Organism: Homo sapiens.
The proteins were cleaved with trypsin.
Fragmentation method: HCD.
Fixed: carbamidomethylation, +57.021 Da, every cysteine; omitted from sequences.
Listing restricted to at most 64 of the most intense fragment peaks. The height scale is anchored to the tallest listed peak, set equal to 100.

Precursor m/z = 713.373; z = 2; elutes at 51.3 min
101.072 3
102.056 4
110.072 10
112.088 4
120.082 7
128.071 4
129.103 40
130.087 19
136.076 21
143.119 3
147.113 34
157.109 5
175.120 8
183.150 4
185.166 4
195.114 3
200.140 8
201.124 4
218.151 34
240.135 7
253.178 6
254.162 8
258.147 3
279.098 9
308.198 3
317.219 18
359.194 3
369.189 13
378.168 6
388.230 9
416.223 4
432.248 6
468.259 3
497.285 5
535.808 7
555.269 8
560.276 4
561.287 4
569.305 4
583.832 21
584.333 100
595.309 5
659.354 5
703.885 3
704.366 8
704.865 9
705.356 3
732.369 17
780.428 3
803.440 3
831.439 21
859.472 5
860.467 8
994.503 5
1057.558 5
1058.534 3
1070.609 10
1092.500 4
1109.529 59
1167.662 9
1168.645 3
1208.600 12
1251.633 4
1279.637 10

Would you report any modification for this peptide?
No modifications to list.

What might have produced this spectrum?
  RPDVTYVYDVAK [very strong, 99%]

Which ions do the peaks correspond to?
1109.53  b9
129.10  y1-H2O
147.11  y1
218.15  y2
831.44  b7
136.08  imm(Y)
130.09  y1-NH3
317.22  y3
732.37  b6
369.19  b3
1208.60  b10
1279.64  b11
279.10  int YD
704.87  precursor-NH3²⁺
200.14  y2-H2O
254.16  b2
704.37  precursor-H2O²⁺
555.27  b9²⁺
378.17  int VYD
432.25  y4
994.50  b8
595.31  y5
1057.56  y9
416.22  b7²⁺
1092.50  b9-NH3
569.31  b5
1251.63  y11-H2O
201.12  y2-NH3
112.09  imm(R-NH3)
803.44  a7
468.26  b4

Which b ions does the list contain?
b2, b3, b4, b5, b6, b7, b8, b9, b10 and b11.